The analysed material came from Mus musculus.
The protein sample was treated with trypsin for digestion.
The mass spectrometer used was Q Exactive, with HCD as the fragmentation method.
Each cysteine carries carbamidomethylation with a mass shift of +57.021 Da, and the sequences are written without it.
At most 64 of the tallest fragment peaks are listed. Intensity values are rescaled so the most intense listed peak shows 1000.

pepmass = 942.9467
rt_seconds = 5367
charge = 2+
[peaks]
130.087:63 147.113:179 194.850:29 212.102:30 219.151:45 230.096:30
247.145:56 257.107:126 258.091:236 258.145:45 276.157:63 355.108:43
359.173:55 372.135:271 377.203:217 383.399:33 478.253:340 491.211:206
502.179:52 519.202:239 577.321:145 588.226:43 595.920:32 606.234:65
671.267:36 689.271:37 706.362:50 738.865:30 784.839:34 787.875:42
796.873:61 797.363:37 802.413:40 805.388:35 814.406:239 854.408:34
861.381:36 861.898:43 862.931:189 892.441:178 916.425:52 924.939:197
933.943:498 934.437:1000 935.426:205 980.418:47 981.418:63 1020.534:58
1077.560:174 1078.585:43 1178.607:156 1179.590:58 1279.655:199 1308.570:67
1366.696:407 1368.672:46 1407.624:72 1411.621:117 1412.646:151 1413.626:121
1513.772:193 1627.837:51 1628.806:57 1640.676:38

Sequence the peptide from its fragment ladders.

With a charge of 2+, the precursor at m/z 942.9467 amounts to 1883.879 Da as a neutral molecule.

For the y series, read from the C-terminus and start from water plus a proton (19.018):
y1 147.113: +128.095 = K
y2 276.157: +129.044 = E
y3 377.203: +101.046 = T
y4 478.253: +101.050 = T
y5 577.321: +99.068 = V
y6 706.362: +129.041 = E
y7 892.441: +186.079 = W
y8 1020.534: +128.093 = K
y9 1077.560: +57.026 = G
y10 1178.607: +101.047 = T
y11 1279.655: +101.048 = T
y12 1366.696: +87.041 = S
y13 1513.772: +147.076 = F
Remaining mass between the last y ion and MH+: 371.11 = a gap that this step does not resolve

Reading the b ions from the N-terminus, with a proton (1.007) as the start:
b2 258.091: +257.084 = a mass that would fit C(+57.02) + P, or E + Q
b3 372.135: +114.044 = N
b4 519.202: +147.067 = F
b5 606.234: +87.032 = S
b? 1308.570: +702.336 = a gap that this step does not resolve
b? 1407.624: +99.054 = V

Result: (257.084 Da)NFSTTGKWEVTTEK, incomplete where a mass is shown.

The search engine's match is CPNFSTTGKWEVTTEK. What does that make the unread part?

257.084 = C(cam)P (calculated 257.083)
Total: 1883.872 Da calculated, 1883.879 Da from the precursor.

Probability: 99%
Assigned peaks: prec-NH3++ (934.437) | prec-H2O++ (933.943) | y12 (1366.696) | y4 (478.253) | b3 (372.135) | b4 (519.202) | y14++ (814.406) | b2 (258.091) | y3 (377.203) | a4 (491.211) | y11 (1279.655) | y13 (1513.772) | y15++ (862.931) | y1 (147.113) | y7 (892.441) | y9 (1077.560) | y10 (1178.607) | y5 (577.321) | b12 (1407.624) | b11 (1308.570) | b5 (606.234) | y1-NH3 (130.087) | y2 (276.157) | y8 (1020.534) | int(PNF) (359.173) | b4-NH3 (502.179) | y6 (706.362) | y2-H2O (258.145) | b3-NH3 (355.108) | b5-H2O (588.226) | b6-H2O (689.271) | b15-NH3++ (861.381) | y15-NH3++ (854.408) | int(PN) (212.102) | a2 (230.096)